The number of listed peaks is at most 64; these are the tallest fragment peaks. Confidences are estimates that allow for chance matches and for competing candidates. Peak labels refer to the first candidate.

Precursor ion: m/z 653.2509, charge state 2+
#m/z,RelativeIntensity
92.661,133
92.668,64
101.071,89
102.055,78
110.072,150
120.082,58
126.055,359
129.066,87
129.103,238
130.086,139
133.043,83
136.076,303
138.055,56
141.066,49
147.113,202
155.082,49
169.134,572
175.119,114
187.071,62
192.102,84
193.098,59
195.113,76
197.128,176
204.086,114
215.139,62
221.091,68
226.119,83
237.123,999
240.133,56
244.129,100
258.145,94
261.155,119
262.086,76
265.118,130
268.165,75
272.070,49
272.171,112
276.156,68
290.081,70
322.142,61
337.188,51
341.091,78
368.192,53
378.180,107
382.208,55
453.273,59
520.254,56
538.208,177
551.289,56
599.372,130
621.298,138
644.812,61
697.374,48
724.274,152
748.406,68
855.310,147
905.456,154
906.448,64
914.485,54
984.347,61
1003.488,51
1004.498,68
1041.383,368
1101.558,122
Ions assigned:
| m/z | ion |
|---|---|
| 102.06 | Imm-E |
| 129.10 | y1-H2O |
| 130.09 | y1-NH3 |
| 133.04 | Imm-C(cam) |
| 136.08 | Imm-Y |
| 147.11 | y1 |
| 237.12 | a2 |
| 265.12 | b2 |
| 322.14 | b3 |
| 378.18 | y3 |
| 538.21 | y4 |
| 724.27 | y6 |
| 855.31 | y7 |
| 984.35 | y8 |
| 1041.38 | y9 |
Interpretation: TYGEMADC(cam)C(cam)AK - very high
Mods: carbamidomethylation on C8 and carbamidomethylation on C9
Error: +2.8 ppm
Share of listed intensity explained: 41%
Bond coverage: 7 of 10
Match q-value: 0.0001
Taxon: Homo sapiens
Measured neutral mass: 1304.487 Da
Specificity: one end was not made by the enzyme
Residues the ladder does not order: T1-Y2, A6-D7, C9-A10

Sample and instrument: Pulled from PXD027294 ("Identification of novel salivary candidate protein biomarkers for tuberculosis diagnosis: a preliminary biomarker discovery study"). The sample material stems from Homo sapiens. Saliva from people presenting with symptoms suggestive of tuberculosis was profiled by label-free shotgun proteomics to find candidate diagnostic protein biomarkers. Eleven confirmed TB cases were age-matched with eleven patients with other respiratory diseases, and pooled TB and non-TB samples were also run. Sample conditions: material: saliva. The proteins had been digested by trypsin. MS/MS on Q Exactive, fragmentation by HCD.